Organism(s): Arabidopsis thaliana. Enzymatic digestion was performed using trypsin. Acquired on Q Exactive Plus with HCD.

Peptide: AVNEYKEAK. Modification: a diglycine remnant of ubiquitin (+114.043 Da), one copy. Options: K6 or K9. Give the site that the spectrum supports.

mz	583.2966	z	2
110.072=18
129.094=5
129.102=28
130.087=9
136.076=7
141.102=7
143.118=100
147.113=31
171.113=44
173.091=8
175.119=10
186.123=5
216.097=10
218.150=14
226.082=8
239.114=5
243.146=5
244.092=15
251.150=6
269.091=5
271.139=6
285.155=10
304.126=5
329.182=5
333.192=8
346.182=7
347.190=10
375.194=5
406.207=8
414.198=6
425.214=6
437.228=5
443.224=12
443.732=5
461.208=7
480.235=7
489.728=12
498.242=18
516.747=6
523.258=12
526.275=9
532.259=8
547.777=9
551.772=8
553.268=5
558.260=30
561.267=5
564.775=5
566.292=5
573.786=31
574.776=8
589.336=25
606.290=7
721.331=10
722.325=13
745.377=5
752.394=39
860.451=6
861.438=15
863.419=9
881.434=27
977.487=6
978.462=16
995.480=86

The modification is assigned to K6: AVNEYK(gg)EAK. y1 at 147.113, y2 at 218.150 and y3 at 347.190 can be explained by K6 but not by K9.

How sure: 0.99
Peak assignments: 147.113 (y1); 218.150 (y2); 347.190 (y3); 589.336 (y4); 752.394 (y5); 881.434 (y6); 995.480 (y7); 498.242 (y7(2+)); 547.777 (y8(2+)); 171.113 (b2); 285.155 (b3); 414.198 (b4); 129.102 (y1-H2O); 130.087 (y1-NH3); 329.182 (y3-H2O); 863.419 (y6-H2O); 489.728 (y7-NH3(2+)); 143.118 (a2); 216.097 (int(NE-CO)); 226.082 (int(NE-H2O)); 244.092 (int(NE)); 406.207 (int(YK(gg))); 425.214 (int(K(gg)EA-H2O)); 443.224 (int(K(gg)EA)); 606.290 (int(YK(gg)EA)); 136.076 (imm(Y))